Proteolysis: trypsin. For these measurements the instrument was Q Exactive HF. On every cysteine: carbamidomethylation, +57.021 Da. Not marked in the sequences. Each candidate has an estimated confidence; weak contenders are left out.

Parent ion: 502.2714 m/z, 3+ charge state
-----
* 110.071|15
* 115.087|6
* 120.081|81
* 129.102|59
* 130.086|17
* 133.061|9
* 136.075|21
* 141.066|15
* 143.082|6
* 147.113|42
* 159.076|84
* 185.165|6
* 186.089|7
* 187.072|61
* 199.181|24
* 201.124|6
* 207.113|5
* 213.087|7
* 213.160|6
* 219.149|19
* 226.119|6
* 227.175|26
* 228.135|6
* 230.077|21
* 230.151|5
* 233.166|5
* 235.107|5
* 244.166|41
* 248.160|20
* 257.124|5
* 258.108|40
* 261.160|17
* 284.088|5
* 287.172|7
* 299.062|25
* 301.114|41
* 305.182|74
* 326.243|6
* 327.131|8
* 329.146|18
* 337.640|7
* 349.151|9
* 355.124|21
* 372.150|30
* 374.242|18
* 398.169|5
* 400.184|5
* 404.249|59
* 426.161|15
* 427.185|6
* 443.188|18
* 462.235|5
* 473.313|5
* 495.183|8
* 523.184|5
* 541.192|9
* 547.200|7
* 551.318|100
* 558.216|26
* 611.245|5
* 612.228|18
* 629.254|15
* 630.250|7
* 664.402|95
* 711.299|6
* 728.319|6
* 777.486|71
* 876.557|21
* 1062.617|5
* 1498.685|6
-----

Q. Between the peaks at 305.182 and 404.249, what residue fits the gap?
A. Subtraction gives 99.067, which matches the residue mass of valine (V) (99.068).

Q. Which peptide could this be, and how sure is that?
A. DAAANDAVILFVGTK (secure, 99%)

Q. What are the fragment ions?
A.
- y5, 551.318
- y6, 664.402
- a2, 159.076
- immonium F, 120.081
- y3, 305.182
- y7, 777.486
- b2, 187.072
- y1-H2O, 129.102
- y4, 404.249
- y1, 147.113
- int AND, 301.114
- b3, 258.108
- int AAND, 372.150
- int IL, 227.175
- b6, 558.216
- int IL-CO, 199.181
- int ND, 230.077
- y8, 876.557
- y2, 248.160
- b7-NH3, 612.228
- int ILF, 374.242
- b5, 443.188
- b4, 329.146
- int LF, 261.160
- y1-NH3, 130.086
- b5-NH3, 426.161
- b7, 629.254
- b6-NH3, 541.192
- y3-H2O, 287.172
- int AN, 186.089
- int AA-CO, 115.087
- int AA, 143.082
- b8-NH3, 711.299
- b8, 728.319
- int VIL, 326.243
- int VI, 213.160
- int VI-CO, 185.165
- int VILF, 473.313
- y10, 1062.617
- b7-H2O, 611.245
- int NDAV, 400.184
- int LF-CO, 233.166
- int AAN, 257.124
- y2-H2O, 230.151

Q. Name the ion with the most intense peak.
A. The ion observed at m/z 551.318 is y5. It represents the last 5 residues (FVGTK), charge 1+.